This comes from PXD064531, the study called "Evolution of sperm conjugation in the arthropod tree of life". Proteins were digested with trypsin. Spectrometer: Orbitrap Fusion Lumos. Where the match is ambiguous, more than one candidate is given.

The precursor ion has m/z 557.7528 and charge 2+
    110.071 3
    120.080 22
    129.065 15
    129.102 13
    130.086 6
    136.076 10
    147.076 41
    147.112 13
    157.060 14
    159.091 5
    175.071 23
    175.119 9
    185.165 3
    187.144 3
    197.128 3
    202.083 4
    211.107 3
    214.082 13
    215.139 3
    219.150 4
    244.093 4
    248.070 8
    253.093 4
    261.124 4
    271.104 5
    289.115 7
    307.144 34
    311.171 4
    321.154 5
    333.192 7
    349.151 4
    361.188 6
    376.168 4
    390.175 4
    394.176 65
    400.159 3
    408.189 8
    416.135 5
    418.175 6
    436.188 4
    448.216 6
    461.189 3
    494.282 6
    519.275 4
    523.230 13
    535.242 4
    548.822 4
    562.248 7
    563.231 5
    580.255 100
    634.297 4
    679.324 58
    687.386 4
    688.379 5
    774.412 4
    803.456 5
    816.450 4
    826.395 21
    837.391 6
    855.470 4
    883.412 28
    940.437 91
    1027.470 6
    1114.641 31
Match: SSGGFVWSC[Carbamidomethyl]K [0.99]
Mods: carbamidomethylation on C9
Elemental formula: C49H71N13O15S
Precursor mass error: -0.3 ppm
Intensity explained: 75%
Precursor neutral mass: 1113.491 Da
Order taken from the database: none
Annotation:
    110.071 3 ?
    120.080 22 imm. F
    129.065 15 ?
    129.102 13 y1-H2O+
    130.086 6 y1-NH3+
    136.076 10 ?
    147.076 41 a2+
    147.112 13 y1+
    157.060 14 b2-H2O+
    159.091 5 imm. W
    175.071 23 b2+
    175.119 9 ?
    185.165 3 ?
    187.144 3 ?
    197.128 3 ?
    202.083 4 internal SGG
    211.107 3 ?
    214.082 13 b3-H2O+
    215.139 3 ?
    219.150 4 ?
    244.093 4 ?
    248.070 8 internal SC[Carbamidomethyl]
    253.093 4 ?
    261.124 4 ?
    271.104 5 b4-H2O+
    289.115 7 b4+
    307.144 34 y2+
    311.171 4 ?
    321.154 5 ?
    333.192 7 ?
    349.151 4 internal SGGF
    361.188 6 internal GGFV
    376.168 4 y3-H2O+
    390.175 4 ?
    394.176 65 y3+
    400.159 3 ?
    408.189 8 a5+
    416.135 5 ?
    418.175 6 b5-H2O+
    436.188 4 b5+
    448.216 6 ?
    461.189 3 ?
    494.282 6 ?
    519.275 4 ?
    523.230 13 ?
    535.242 4 ?
    548.822 4 ?
    562.248 7 y4-H2O+
    563.231 5 y4-NH3+
    580.255 100 y4+
    634.297 4 ?
    679.324 58 y5+
    687.386 4 ?
    688.379 5 ?
    774.412 4 ?
    803.456 5 ?
    816.450 4 ?
    826.395 21 y6+
    837.391 6 ?
    855.470 4 ?
    883.412 28 y7+
    940.437 91 y8+
    1027.470 6 y9+
    1114.641 31 ?